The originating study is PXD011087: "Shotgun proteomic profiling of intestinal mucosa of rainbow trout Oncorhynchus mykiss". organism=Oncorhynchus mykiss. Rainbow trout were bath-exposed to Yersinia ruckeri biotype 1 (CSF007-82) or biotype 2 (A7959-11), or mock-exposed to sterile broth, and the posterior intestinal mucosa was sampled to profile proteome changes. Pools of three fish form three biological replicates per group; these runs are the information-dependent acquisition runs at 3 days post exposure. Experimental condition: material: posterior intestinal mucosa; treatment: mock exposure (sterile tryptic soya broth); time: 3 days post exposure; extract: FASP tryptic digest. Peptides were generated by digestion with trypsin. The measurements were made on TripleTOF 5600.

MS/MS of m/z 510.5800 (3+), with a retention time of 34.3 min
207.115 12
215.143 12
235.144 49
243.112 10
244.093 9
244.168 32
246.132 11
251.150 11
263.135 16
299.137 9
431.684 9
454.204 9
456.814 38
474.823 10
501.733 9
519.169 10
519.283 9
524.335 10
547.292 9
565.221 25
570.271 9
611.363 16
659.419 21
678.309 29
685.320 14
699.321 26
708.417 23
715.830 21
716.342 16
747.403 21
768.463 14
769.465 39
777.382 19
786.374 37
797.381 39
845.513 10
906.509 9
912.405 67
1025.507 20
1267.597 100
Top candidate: VYGANIDYSEKDR
Match confidence: 0.99
PTMs: none | Calculated mass: 1528.7158 Da | Cleavages seen: 8 of 12 | Neutral mass: 1528.718 Da
Peak labels:
235.14 → a2
263.14 → b2
547.29 → y4
570.27 → y9 2+
678.31 → b12 2+
715.83 → y12 2+
797.38 → y6
912.41 → y7
1025.51 → y8
1267.60 → y11